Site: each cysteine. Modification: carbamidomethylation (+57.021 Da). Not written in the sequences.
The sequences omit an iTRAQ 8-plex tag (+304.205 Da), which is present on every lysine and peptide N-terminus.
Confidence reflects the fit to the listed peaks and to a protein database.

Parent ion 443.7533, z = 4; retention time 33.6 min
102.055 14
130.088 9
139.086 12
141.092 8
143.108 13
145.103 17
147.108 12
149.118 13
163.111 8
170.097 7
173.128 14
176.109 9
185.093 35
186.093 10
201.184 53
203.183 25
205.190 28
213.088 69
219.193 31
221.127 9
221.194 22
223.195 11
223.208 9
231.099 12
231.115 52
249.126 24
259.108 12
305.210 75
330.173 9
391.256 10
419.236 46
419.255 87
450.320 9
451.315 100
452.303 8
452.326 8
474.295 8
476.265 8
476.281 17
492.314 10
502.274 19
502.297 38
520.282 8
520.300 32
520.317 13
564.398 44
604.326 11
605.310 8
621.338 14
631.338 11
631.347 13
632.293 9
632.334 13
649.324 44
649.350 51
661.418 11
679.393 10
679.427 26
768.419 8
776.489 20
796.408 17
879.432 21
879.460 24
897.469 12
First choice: NTEFTVPDLK
Match probability: 99%
Modified residues: only the fixed ones | Elemental formula: C66[13C]14H130N18[15N]2O24 | Calculated monoisotopic mass: 1770.9977 Da | Precursor error: -7.7 ppm | Matched intensity: 42% | Backbone bonds with an ion: 9 of 9 | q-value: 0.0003 | Taxon: Felis catus | Observed mass: 1770.984 Da | Order not shown by the fragments: none
Marked peaks: 102.055 [imm. E], 305.210 [intact tag], 391.256 [a1], 419.255 [b1], 451.315 [y1], 492.314 [a2], 502.297 [b2-H2O], 520.300 [b2], 564.398 [y2], 631.338 [b3-H2O], 649.350 [b3], 661.418 [y3-H2O], 679.427 [y3], 768.419 [a4], 776.489 [y4], 796.408 [b4], 879.460 [b5-H2O], 897.469 [b5]

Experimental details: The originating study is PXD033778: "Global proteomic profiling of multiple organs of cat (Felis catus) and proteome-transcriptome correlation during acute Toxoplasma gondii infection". The material is from Felis catus. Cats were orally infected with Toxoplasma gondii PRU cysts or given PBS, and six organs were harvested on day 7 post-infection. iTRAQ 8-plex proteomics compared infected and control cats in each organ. Experimental condition: time: 7 days post-infection. Peptides were generated by digestion with trypsin. The instrument in this experiment was TripleTOF 5600.